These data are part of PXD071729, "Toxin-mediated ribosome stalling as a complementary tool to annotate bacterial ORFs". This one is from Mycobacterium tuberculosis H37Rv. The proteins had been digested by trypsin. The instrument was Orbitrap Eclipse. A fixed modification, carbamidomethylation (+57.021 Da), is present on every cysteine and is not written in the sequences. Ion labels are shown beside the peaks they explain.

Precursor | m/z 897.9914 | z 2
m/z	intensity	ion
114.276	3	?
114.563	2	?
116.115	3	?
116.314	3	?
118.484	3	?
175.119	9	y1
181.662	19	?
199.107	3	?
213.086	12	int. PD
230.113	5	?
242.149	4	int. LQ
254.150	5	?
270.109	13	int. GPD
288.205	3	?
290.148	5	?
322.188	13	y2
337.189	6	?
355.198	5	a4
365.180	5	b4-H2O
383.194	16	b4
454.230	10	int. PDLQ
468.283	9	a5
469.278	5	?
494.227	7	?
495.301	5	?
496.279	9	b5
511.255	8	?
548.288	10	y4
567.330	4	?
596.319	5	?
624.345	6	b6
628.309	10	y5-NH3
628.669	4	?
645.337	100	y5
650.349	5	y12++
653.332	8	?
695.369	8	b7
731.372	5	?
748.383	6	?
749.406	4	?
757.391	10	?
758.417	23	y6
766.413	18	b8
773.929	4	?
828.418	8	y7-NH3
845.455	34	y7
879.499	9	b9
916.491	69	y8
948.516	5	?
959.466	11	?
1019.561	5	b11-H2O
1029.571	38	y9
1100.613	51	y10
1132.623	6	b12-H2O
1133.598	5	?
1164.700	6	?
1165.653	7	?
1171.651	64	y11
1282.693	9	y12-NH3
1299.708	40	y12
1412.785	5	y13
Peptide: LGPDLQAALASLPPEFR
Match probability: 99%
Close rivals: nothing close
Mods: none; Chemical formula: C82H131N21O24; Calculated mass: 1793.9676 Da; Bonds covered: 12 of 16; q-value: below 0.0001; Protein: ECF RNA polymerase sigma factor SigE (sigE, P9WGG7); Neutral mass: 1793.968 Da; Order not shown by the fragments: L1-D4, P14-E15